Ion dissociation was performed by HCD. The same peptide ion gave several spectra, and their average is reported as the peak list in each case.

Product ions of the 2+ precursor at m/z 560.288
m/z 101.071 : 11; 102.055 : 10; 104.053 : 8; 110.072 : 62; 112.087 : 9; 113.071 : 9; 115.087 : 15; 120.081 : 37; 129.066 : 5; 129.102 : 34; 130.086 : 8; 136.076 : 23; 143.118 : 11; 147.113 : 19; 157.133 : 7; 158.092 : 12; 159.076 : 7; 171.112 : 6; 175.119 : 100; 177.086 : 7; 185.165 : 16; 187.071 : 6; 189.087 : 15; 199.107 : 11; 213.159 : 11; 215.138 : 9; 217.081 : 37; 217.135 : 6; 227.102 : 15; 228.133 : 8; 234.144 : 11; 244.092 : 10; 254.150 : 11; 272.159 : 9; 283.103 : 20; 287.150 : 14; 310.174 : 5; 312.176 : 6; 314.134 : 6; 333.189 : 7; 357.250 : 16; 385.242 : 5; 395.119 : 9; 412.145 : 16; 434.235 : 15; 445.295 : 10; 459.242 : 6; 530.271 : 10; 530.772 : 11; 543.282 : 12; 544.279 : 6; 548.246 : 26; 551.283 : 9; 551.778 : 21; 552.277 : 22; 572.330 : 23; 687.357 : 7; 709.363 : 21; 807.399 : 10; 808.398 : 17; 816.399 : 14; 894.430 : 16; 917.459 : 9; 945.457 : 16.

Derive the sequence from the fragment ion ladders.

The neutral mass is 1118.561 Da for the 2+ precursor at m/z 560.288.

Beginning at water plus a proton (19.018), read the y ions from the C-terminus:
y1 175.119: +156.101 = R
y2 312.176: +137.057 = H
y3 459.242: +147.066 = F
y4 572.330: +113.088 = L/I
y5 687.357: +115.027 = D
y6 816.399: +129.042 = E
Remaining mass between the last y ion and MH+: 303.17 = perhaps F + R (order unknown)

b series | from N-terminus | start H+ (1.007):
b(n) 548.246: +547.239 = an unresolved gap
b(n) 808.398: +260.152 = perhaps F + L/I (order unknown)
b(n) 945.457: +137.059 = H
What remains between the final b ion and the whole peptide (MH+, less water)? 156.10 = R

Sequence with mass gaps: [303.17]EDLFHR. Each L may be isoleucine.

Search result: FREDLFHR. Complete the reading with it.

303.17 = FR (calculated 303.170)
Peptide mass: 1118.562 Da (calculated).

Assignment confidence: very high, 99%
Fragment annotation: 175.119: y1+; 312.176: y2+; 459.242: y3+; 572.330: y4+; 687.357: y5+; 816.399: y6+; 548.246: b4+; 808.398: b6+; 945.457: b7+; 158.092: y1-NH3+; 287.150: b2-NH3+; 917.459: a7+; 551.283: p-H2O++; 551.778: p-NH3++; 102.055: E immonium; 110.072: H immonium; 112.087: R-NH3 immonium; 120.081: F immonium; 552.277: p-NH3++ M+1